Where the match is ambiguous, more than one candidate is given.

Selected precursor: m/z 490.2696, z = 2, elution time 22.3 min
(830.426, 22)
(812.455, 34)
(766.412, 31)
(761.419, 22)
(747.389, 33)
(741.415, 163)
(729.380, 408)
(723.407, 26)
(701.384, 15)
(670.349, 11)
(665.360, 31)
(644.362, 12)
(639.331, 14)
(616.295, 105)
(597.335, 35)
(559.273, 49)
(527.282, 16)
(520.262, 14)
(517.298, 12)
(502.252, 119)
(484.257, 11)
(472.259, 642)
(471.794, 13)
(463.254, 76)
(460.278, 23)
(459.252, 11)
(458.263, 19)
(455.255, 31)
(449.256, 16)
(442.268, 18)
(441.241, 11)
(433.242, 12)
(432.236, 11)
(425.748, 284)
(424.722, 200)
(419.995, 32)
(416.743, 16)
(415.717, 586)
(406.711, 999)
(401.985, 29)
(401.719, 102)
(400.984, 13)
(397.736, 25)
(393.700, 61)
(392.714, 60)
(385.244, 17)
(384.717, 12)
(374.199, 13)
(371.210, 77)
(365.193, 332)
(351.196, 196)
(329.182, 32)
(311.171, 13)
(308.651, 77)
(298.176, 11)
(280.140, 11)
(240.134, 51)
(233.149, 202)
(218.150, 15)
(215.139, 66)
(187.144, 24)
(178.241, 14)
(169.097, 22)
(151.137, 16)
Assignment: EPRHGGLTL
Estimated confidence: 99%
Molecular formula: C42H70N14O13
Calculated monoisotopic mass: 978.5247 Da
Share of listed intensity explained: 47%
Cleavages seen: 5 of 8
Protein match: WD repeat-containing protein 18 (WDR18, Q9BV38)
Residues: 351-359
Measured neutral mass: 978.525 Da
Order taken from the database: P2-R3, G5-L7
Marked peaks:
mz,ion
233.149,y2+
460.278,y5+
597.335,y6+
425.748,y8++
520.262,b4+
747.389,b7+
374.199,b7++
424.722,b8++
215.139,y2-H2O+
385.244,y4-H2O+
442.268,y5-H2O+
416.743,y8-H2O++
365.193,b3-H2O+
502.252,b4-H2O+
559.273,b5-H2O+
280.140,b5-H2O++
616.295,b6-H2O+
308.651,b6-H2O++
729.380,b7-H2O+
830.426,b8-H2O+
415.717,b8-H2O++
329.182,int. GGLT
Likely co-fragmented peptide: APAPAEKTPV, charge 2, m/z 490.77; its peaks: b2+ 169.097, b3+ 240.134, y6+ 644.362, b7+ 665.360, y7+ 741.415, b8+ 766.412, y8+ 812.455

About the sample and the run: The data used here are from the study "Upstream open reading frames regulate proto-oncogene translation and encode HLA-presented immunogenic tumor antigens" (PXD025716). The sample was sourced from Homo sapiens. Recorded for this sample: material: CD34-enriched hematopoietic progenitor cells from mobilized blood; clinical group: benign (no hematological malignancy); extract: HLA class I peptides (W6/32 immunoaffinity); method: nano-LC-MS/MS, Orbitrap Fusion Lumos, CID, positive. These peptides were analyzed without prior protease digestion. Fragmentation method: CID.